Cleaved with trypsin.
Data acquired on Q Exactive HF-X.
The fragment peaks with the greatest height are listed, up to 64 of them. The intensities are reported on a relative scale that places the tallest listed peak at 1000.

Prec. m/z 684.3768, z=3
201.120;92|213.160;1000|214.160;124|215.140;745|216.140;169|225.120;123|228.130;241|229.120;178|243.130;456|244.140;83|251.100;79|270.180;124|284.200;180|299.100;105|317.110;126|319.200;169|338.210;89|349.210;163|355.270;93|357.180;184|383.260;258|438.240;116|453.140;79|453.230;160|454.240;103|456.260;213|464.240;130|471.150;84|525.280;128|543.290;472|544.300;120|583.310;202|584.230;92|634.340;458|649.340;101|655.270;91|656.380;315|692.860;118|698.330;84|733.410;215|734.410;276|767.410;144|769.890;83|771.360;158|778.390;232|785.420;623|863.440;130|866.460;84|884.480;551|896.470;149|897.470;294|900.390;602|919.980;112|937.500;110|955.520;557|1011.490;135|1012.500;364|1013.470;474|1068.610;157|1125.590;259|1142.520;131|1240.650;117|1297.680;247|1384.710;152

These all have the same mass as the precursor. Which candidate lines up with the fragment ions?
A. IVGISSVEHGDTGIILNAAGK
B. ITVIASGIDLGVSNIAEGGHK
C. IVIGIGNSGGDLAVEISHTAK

The answer is C. Count of matched b and y ions: 4 for A, 1 for B and 18 for C.

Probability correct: 0.99
Annotation:
| m/z | ion |
|---|---|
| 213.160 | b2 |
| 785.420 | y7 |
| 955.520 | y9 |
| 884.480 | y8 |
| 543.290 | y5 |
| 656.380 | y6 |
| 383.260 | b4 |
| 1297.680 | y13 |
| 778.390 | y16^2 |
| 456.260 | y4 |
| 583.310 | y11-H2O^2 |
| 357.180 | GDLA internal |
| 284.200 | IGI internal |
| 229.120 | DL internal |
| 319.200 | y3 |
| 1068.610 | y10 |
| 1384.710 | y14 |
| 767.410 | y7-H2O |
| 863.440 | y18^2 |
| 525.280 | y5-H2O |
| 317.110 | SGGD internal |
| 270.180 | VIG internal |
| 692.860 | y14^2 |
| 1240.650 | y12 |
| 438.240 | y4-H2O |
| 919.980 | y19^2 |
| 937.500 | y9-H2O |
| 649.340 | y13^2 |
| 355.270 | a4 |
| 201.120 | y2-NH3 |
| 866.460 | y8-H2O |
| 769.890 | y16-NH3^2 |